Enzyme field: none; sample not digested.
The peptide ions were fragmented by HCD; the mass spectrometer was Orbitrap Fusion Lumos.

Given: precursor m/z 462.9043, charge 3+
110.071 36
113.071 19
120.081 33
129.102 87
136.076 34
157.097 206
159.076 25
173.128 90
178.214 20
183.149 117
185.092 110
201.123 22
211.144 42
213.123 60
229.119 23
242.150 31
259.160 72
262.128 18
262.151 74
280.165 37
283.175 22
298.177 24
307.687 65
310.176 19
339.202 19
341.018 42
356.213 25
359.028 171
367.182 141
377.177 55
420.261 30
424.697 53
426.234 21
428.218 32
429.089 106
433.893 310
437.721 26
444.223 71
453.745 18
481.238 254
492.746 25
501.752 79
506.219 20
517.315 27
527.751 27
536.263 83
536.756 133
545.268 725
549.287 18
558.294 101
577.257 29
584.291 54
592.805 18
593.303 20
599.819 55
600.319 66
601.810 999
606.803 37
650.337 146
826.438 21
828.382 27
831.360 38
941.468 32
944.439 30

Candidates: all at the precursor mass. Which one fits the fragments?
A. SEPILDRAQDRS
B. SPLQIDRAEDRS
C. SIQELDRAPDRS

Option B.

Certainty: 99%
Peak labels: {"y2": 262.15, "y3": 377.18, "y4": 506.22, "y5": 577.26, "y6(2+)": 367.18, "y7(2+)": 424.70, "y8(2+)": 481.24, "y9(2+)": 545.27, "y10(2+)": 601.81, "y11(2+)": 650.34, "y11(3+)": 433.89, "b2": 185.09, "b3": 298.18, "b4": 426.23, "y7-NH3": 831.36, "y8-NH3": 944.44, "y9-H2O(2+)": 536.26, "y9-NH3(2+)": 536.76, "y10-H2O(2+)": 592.81, "b3-H2O": 280.17, "a2": 157.10, "int PL-CO": 183.15, "int ID-CO": 201.12, "int PL": 211.14, "int ID": 229.12, "int LQ": 242.15, "int PLQ": 339.20, "y10-H2O(2+) 13C": 593.30}